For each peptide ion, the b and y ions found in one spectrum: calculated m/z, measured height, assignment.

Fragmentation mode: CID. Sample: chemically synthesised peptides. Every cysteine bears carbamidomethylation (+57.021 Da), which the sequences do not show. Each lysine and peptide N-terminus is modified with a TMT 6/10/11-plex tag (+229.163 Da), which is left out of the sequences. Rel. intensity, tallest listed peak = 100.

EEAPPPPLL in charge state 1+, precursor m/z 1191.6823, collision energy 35
359.213 <2> "b1+",
439.292 <22> "y4+",
488.255 <8> "b2+",
536.344 <14> "y5+",
559.292 <16> "b3+",
633.397 <100> "y6+",
656.345 <19> "b4+",
704.434 <4> "y7+",
753.398 <6> "b5+",
850.451 <4> "b6+",
947.504 <1> "b7+",
1060.588 <23> "b8+"

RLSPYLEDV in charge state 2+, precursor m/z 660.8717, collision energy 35
233.113 <1> "y2+",
386.271 <1> "b1+",
423.755 <4> "b5++",
480.297 <6> "b6++",
544.819 <14> "b7++",
586.387 <3> "b3+",
602.332 <100> "b8++",
638.303 <2> "y5+",
735.356 <3> "y6+",
846.503 <3> "b5+",
959.588 <4> "b6+",
1088.630 <2> "b7+"

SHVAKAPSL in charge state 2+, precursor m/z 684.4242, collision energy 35
316.187 <5> "y3+",
317.202 <9> "b1+",
387.224 <2> "y4+",
454.261 <18> "b2+",
491.316 <69> "b5++",
526.327 <100> "y8++",
553.330 <28> "b3+",
575.361 <8> "b7++",
618.877 <32> "b8++",
624.367 <13> "b4+",
744.482 <16> "y5+",
815.519 <42> "y6+",
914.587 <18> "y7+",
981.625 <6> "b5+",
1051.646 <14> "y8+",
1052.662 <15> "b6+"

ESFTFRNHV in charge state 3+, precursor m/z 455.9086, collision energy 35
336.682 <1> "y5++",
359.213 <2> "b1+",
369.188 <1> "y3+",
387.206 <3> "y6++",
446.245 <5> "b2+",
499.269 <4> "b6++",
504.257 <2> "y8++",
525.289 <2> "y4+",
556.290 <32> "b7++",
593.313 <6> "b3+",
624.820 <100> "b8++",
672.358 <4> "y5+",
694.361 <2> "b4+",
773.405 <2> "y6+"

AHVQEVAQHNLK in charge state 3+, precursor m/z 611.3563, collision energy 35
245.184 <2> "y2++",
301.207 <24> "b1+",
302.205 <6> "y3++",
333.200 <17> "b4++",
370.734 <54> "y4++",
376.276 <68> "y1+",
397.722 <63> "b5++",
434.764 <8> "y5++",
438.266 <27> "b2+",
447.256 <78> "b6++",
470.282 <24> "y6++",
482.774 <62> "b7++",
489.360 <76> "y2+",
519.817 <40> "y7++",
537.335 <33> "b3+",
546.804 <41> "b8++",
584.338 <22> "y8++",
603.403 <100> "y3+",
615.333 <5> "b9++",
648.367 <10> "y9++",
665.393 <11> "b4+",
672.354 <75> "b10++",
697.901 <16> "y10++",
728.897 <25> "b11++",
740.462 <56> "y4+",
766.431 <24> "y11++",
794.436 <35> "b5+",
868.520 <11> "y5+",
893.504 <22> "b6+",
939.557 <13> "y6+",
964.541 <25> "b7+",
1038.626 <3> "y7+",
1092.600 <46> "b8+"

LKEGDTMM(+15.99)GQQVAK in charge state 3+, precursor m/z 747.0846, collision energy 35
376.276 <26> "y1+",
415.281 <13> "b3++",
447.313 <57> "y2+",
501.305 <100> "b5++",
546.381 <35> "y3+",
551.829 <4> "b6++",
617.349 <22> "b7++",
674.440 <22> "y4+",
690.867 <35> "b8++",
700.512 <9> "b2+",
705.850 <13> "y11++",
719.378 <9> "b9++",
770.371 <9> "y12++",
783.407 <35> "b10++",
802.498 <9> "y5+",
847.436 <52> "b11++",
859.520 <13> "y6+",
896.971 <48> "b12++",
932.489 <13> "b13++",
949.000 <9> "y13++",
1001.603 <9> "b5+",
1006.555 <13> "y7+",
1233.691 <4> "b7+",
1238.643 <13> "y9+"

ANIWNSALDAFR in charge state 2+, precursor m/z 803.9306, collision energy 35
301.207 <8> "b1+",
322.187 <2> "y2+",
393.224 <61> "y3+",
415.250 <27> "b2+",
508.251 <5> "y4+",
528.334 <33> "b3+",
621.336 <4> "y5+",
692.373 <6> "y6+",
714.414 <20> "b4+",
779.405 <13> "y7+",
828.457 <17> "b5+",
893.448 <21> "y8+",
915.489 <10> "b6+",
986.526 <18> "b7+",
1079.527 <49> "y9+",
1099.610 <16> "b8+",
1192.611 <14> "y10+",
1214.637 <100> "b9+",
1285.674 <12> "b10+",
1306.654 <24> "y11+",
1432.742 <11> "b11+"

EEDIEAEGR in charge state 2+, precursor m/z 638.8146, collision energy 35
232.140 <17> "y2+",
359.213 <7> "b1+",
361.183 <3> "y3+",
432.220 <21> "y4+",
459.712 <2> "y8++",
488.255 <6> "b2+",
561.263 <5> "y5+",
603.282 <100> "b3+",
674.347 <49> "y6+",
716.366 <10> "b4+",
789.374 <6> "y7+",
845.409 <28> "b5+",
916.446 <11> "b6+",
918.416 <7> "y8+",
1045.489 <31> "b7+",
1102.510 <5> "b8+"

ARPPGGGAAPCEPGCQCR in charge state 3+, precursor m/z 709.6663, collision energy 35
301.207 <1> "b1+",
335.150 <3> "y2+",
383.232 <1> "b6++",
389.160 <9> "y6++",
411.743 <5> "b7++",
447.261 <14> "b8++",
457.308 <5> "b2+",
463.208 <3> "y3+",
482.780 <41> "b9++",
531.306 <6> "b10++",
582.223 <39> "y9++",
611.322 <14> "b11++",
617.742 <5> "y10++",
623.239 <4> "y4+",
651.414 <2> "b4+",
675.843 <84> "b12++",
680.260 <11> "y5+",
724.369 <3> "b13++",
752.880 <4> "b14++",
765.457 <1> "b6+",
777.313 <100> "y6+",
787.319 <3> "y15++",
822.478 <2> "b7+",
832.895 <7> "b15++",
835.845 <8> "y16++",
893.515 <10> "b8+",
896.925 <7> "b16++",
906.356 <15> "y7+",
913.896 <3> "y17++",
964.553 <37> "b9+",
976.940 <4> "b17++",
1066.386 <9> "y8+",
1163.439 <32> "y9+",
1234.476 <4> "y10+",
1350.679 <5> "b12+"